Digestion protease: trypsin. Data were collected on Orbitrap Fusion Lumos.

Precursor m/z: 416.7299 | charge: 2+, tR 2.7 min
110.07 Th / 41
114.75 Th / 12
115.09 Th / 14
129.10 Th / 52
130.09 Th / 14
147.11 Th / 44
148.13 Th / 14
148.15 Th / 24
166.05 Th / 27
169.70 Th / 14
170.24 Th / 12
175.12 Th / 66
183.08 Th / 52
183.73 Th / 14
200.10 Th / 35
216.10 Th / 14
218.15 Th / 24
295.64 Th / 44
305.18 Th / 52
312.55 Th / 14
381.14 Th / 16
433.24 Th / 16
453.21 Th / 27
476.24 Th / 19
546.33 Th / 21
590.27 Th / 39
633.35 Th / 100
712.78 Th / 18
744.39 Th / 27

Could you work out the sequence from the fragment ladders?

The precursor is at m/z 416.7299, its charge is 2+, and its neutral mass is 831.445 Da.

y ions read from the C-terminal end; the starting point is water plus a proton (19.018):
y1 147.11: +128.09 = K
y2 218.15: +71.04 = A
y3 305.18: +87.03 = S
y4 433.24: +128.06 = Q
y5 546.33: +113.09 = L/I
y6 633.35: +87.02 = S
Remainder from the last y ion to MH+: 199.10 = a gap that could be A + Q

Reading, N- to C-terminus: (199.10 Da)SLQSAK (unresolved stretches are given as masses). I and L are not distinguished.

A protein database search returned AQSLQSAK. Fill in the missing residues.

199.10 Da is AQ, whose residues add up to 199.096.
Total: 831.445 Da calculated, 831.445 Da from the precursor.

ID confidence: 99%
Marked peaks: 129.10 [y1-H2O], 130.09 [y1-NH3], 147.11 [y1], 183.08 [b2-NH3], 200.10 [b2], 216.10 [int. QS], 218.15 [y2], 305.18 [y3], 433.24 [y4], 546.33 [y5], 633.35 [y6], 744.39 [y7-NH3]